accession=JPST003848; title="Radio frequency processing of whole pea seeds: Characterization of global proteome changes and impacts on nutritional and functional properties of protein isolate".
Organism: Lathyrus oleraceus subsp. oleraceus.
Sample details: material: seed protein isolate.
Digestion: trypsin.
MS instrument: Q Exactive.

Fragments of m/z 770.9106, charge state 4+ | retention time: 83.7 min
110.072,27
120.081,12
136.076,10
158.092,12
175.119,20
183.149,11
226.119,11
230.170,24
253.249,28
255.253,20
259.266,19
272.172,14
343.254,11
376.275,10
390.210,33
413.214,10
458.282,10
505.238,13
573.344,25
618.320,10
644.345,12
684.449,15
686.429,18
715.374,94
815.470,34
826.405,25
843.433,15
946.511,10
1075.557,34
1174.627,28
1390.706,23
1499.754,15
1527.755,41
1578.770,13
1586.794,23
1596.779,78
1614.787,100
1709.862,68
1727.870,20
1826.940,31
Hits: {"(tmt)-ITELEMEVSEHSLVLNAIQPLDQSR": 0.99}
Modifications: a TMT 6/10/11-plex tag on the N-terminus
Calculated monoisotopic mass: 3079.6063 Da
Explained intensity: 83%
Source protein: Prefoldin subunit 2 (KIW84_056311, A0A9D4WZ13)
Residues: 72-96
Precursor neutral mass: 3079.613 Da
Stretches of unproven order: T2-E3, S9-E10, L15-I18, Q23-S24
Marked peaks: 110.072: immonium H; 158.092: y1-NH3+; 175.119: y1+; 226.119: int. QP; 230.170: cleaved tag; 343.254: b1+; 390.210: y3+; 413.214: y7-H2O++; 505.238: y4+; 573.344: b3+; 618.320: y5+; 686.429: b4+; 715.374: y6+; 815.470: b5+; 826.405: y7-NH3+; 843.433: y7+; 946.511: b6+; 1075.557: b7+; 1174.627: b8+; 1390.706: b10+; 1499.754: a11+; 1527.755: b11+; 1586.794: a12+; 1596.779: b12-H2O+; 1614.787: b12+; 1709.862: b13-H2O+; 1727.870: b13+; 1826.940: b14+